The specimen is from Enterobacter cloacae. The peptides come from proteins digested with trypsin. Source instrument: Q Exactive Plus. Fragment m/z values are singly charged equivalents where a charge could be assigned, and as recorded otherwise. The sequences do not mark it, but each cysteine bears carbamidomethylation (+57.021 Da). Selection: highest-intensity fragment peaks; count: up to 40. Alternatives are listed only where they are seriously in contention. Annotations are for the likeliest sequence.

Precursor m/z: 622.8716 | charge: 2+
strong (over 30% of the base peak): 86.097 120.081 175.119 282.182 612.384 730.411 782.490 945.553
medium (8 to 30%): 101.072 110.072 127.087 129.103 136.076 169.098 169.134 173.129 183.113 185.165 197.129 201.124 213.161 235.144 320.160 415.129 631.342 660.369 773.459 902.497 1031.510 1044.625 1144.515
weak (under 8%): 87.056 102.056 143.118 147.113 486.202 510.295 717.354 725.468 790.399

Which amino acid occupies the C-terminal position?
R = arginine.

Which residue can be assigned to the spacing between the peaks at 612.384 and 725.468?
Gap: 113.084 | Match: leucine or isoleucine (L/I) | Residue mass: 113.084

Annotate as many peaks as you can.
612.384 = y6, 86.097 = L/I immonium, 945.553 = y9, 782.490 = y8, 282.182 = b3-H2O, 730.411 = b7, 175.119 = y1, 201.124 = b2, 183.113 = b2-H2O, 1044.625 = y10, 136.076 = Y immonium, 173.129 = a2, 197.129 = PV internal, 320.160 = VYG internal, 169.134 = PV-CO internal, 725.468 = y7

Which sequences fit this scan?
VTVYGLPVVAAR [99%]

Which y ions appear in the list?
y1, y6, y7, y8, y9 and y10.

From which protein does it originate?
RNA helicase (hrpA, A0A427KM83), residues 722 to 733 (not unique: other genes encoding it, 7).

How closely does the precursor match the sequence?
Computed m/z 622.8717, giving -0.2 ppm error.

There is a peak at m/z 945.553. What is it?
It is y9 at m/z 945.553: the last 9 residues (YGLPVVAAR), charge 1+.